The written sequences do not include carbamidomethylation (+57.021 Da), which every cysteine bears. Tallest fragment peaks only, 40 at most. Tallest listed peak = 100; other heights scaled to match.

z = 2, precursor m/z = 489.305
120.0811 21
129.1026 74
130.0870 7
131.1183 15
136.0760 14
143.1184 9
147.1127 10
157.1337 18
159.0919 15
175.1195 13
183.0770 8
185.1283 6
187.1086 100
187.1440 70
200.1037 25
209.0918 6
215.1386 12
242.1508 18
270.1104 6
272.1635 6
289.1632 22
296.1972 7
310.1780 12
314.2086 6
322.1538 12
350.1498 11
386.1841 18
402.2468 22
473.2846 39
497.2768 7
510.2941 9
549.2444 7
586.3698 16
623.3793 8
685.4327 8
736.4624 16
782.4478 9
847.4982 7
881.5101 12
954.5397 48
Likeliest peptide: IQILSLYK (confidence 90%)
Molecular formula: C47H80N10O12 | From protein: Complex 1 LYR protein domain-containing protein (A0A8R2AHF0) | Neutral mass: 976.595 Da | Order not fixed by the main ion series: I1-Q2, S5-L6
Ion assignments:
mz,ion
129.1026,y1-H2O
130.0870,y1-NH3
136.0760,immonium Y
147.1127,y1
242.1508,b2
310.1780,y2
510.2941,y4
623.3793,y5
736.4624,y6
847.4982,y7-NH3

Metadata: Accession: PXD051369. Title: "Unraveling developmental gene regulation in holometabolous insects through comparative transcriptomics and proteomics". This one is from Bombyx mori. Conditions of this sample: material: whole animal; time: pupa, day 3 post-pupation; stage: pupa. The proteins were cleaved with trypsin. The peptide ions were fragmented by HCD; the mass spectrometer was Orbitrap Exploris 480.